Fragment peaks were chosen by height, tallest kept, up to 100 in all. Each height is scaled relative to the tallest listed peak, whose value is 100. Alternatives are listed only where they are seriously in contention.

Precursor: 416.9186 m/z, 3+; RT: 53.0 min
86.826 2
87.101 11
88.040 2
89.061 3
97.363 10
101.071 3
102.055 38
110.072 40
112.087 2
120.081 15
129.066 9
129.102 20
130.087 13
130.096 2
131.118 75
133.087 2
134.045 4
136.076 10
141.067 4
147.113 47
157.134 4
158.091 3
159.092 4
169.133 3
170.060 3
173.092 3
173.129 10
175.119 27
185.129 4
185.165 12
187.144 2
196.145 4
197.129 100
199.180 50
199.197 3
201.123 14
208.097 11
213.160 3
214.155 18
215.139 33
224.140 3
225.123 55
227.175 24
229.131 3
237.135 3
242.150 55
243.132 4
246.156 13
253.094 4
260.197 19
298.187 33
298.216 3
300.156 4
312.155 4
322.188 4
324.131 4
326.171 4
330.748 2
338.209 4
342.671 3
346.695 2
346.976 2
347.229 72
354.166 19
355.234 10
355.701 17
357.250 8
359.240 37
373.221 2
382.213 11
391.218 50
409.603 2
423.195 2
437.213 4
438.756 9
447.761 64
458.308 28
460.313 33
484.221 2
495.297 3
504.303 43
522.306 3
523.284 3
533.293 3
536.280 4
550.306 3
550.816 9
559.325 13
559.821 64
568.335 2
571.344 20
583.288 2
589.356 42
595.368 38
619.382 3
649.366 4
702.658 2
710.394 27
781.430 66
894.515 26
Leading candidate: LQLLADHVIAR
Assignment confidence: near certain
Formula: C56H97N17O15
Calculated mass: 1247.7350 Da
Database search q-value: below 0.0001
Organism: Paracoccus denitrificans
Measured neutral mass: 1247.734 Da
Order not shown by the fragments: none
Assignments: y1 = 175.12, y2 = 246.16, y3 = 359.24, y4 = 458.31, y5 = 595.37, y5^2 = 298.19, y6 = 710.39, y6^2 = 355.70, y7 = 781.43, y7^2 = 391.22, y8 = 894.52, y8^2 = 447.76, y9^2 = 504.30, y10^2 = 568.34, b2 = 242.15, b3 = 355.23, y1-NH3 = 158.09, y2-NH3 = 229.13, y6-H2O^2 = 346.70, y7-H2O^2 = 382.21, y8-H2O^2 = 438.76, y9-H2O^2 = 495.30, y10-H2O^2 = 559.33, y10-NH3^2 = 559.82, b2-H2O = 224.14, b2-NH3 = 225.12, b3-NH3 = 338.21, a2 = 214.16, internal-LA-CO = 157.13, internal-LA = 185.13, internal-VI-CO = 185.17, internal-LL-CO = 199.18, internal-VI = 213.16, internal-LL = 227.18, internal-HV = 237.14, internal-DH = 253.09, internal-LAD = 300.16, internal-ADH = 324.13, internal-LADH = 437.21, Imm-D = 88.04, Imm-Q = 101.07, Imm-H = 110.07, Imm-R-NH3 = 112.09

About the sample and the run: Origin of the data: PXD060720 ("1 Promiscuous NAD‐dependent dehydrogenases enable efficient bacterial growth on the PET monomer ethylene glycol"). Sample organism: Paracoccus denitrificans SD1. Recorded for this sample: material: cells. Enzyme used for proteolysis: trypsin. Fragmentation: HCD; instrument: Orbitrap Exploris 480.